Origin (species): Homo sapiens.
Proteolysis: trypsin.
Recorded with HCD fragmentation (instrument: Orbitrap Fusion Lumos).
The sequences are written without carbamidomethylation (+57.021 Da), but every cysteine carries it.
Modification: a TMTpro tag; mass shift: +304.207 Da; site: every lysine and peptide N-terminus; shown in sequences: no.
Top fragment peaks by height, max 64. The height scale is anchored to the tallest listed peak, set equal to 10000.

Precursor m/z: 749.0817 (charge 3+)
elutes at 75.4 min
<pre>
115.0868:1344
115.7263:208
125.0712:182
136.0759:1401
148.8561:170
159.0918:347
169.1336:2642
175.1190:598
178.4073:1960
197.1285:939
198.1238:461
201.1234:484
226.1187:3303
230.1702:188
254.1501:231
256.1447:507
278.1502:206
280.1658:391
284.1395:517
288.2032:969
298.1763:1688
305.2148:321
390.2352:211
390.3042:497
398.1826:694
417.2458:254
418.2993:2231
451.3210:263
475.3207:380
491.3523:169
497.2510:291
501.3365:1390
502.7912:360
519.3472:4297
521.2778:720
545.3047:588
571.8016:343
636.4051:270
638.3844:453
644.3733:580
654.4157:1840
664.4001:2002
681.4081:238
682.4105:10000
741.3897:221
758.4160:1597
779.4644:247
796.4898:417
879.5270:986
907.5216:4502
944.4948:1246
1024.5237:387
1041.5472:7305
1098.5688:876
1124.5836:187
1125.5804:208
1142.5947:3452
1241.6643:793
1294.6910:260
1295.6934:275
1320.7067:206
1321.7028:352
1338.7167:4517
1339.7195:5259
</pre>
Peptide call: LTYPQPVTPWNVQELR 0.99
Modifications: only the fixed ones | Chemical formula: C98[13C]7H162N24[15N]2O28 | Explained intensity: 89% | Cleavages seen: 15 of 15 | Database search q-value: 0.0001 | Protein's organism: Homo sapiens | Neutral mass: 2244.223 Da | Order taken from the database: none
Peaks accounted for: 175.1190 [y1]; 288.2032 [y2]; 417.2458 [y3]; 545.3047 [y4]; 644.3733 [y5]; 758.4160 [y6]; 944.4948 [y7]; 1041.5472 [y8]; 521.2778 [y8^2+]; 1142.5947 [y9]; 571.8016 [y9^2+]; 1241.6643 [y10]; 1338.7167 [y11]; 418.2993 [b1]; 519.3472 [b2]; 682.4105 [b3]; 779.4644 [b4]; 907.5216 [b5]; 741.3897 [y6-NH3]; 1024.5237 [y8-NH3]; 1124.5836 [y9-H2O]; 1320.7067 [y11-H2O]; 1321.7028 [y11-NH3]; 501.3365 [b2-H2O]; 664.4001 [b3-H2O]; 390.3042 [a1]; 491.3523 [a2]; 654.4157 [a3]; 879.5270 [a5]; 169.1336 [int(PV-CO)]; 197.1285 [int(PV)]; 198.1238 [int(PQ-CO)]; 201.1234 [int(VT)]; 226.1187 [int(PQ)]; 256.1447 [int(PW-CO)]; 280.1658 [int(PVT-H2O)]; 284.1395 [int(PW)]; 298.1763 [int(PVT)]; 398.1826 [int(PWN)]; 497.2510 [int(PWNV)]; 136.0759 [Y immonium]; 159.0918 [W immonium]; 305.2148 [whole tag]; 1125.5804 [y9-H2O isotope]; 1339.7195 [y11 isotope]